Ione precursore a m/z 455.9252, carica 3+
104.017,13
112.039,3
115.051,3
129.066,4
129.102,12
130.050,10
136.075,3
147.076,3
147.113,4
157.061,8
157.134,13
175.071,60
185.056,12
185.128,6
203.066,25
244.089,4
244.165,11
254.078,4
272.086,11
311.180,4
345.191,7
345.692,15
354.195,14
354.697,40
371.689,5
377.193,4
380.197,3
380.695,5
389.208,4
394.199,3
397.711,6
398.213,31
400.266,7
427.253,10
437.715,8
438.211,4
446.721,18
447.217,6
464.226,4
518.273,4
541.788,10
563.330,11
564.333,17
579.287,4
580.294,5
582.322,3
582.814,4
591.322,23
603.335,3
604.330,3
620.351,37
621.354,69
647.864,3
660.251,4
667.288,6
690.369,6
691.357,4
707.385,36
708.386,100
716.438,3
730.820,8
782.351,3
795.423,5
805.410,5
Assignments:
147.11 y1 +K
716.44 y6
427.25 y7^2 +H
541.79 y9^2 +ND
591.32 y10^2 +V
647.86 y11^2 +L
185.13 b2 +AL
129.10 y1-H2O
582.32 y10-H2O^2
582.81 y10-NH3^2
157.13 a2
Proposed sequence: ALVNDHGERVKK, 90%
Error: +1.0 ppm; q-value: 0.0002; Protein's organism: Akkermansia muciniphila; Order not shown by the fragments: N4-D5, G7-K11

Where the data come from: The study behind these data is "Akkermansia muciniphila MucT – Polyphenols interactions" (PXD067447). The sample was taken from Akkermansia muciniphila ATCC BAA-835. Conditions of this sample: strain: MucT (ATCC BAA-835); material: cells; medium: basal medium; treatment: vehicle control; time: 21 h. Digestion was done with trypsin. Spectra from Orbitrap Exploris 480, fragmentation method HCD.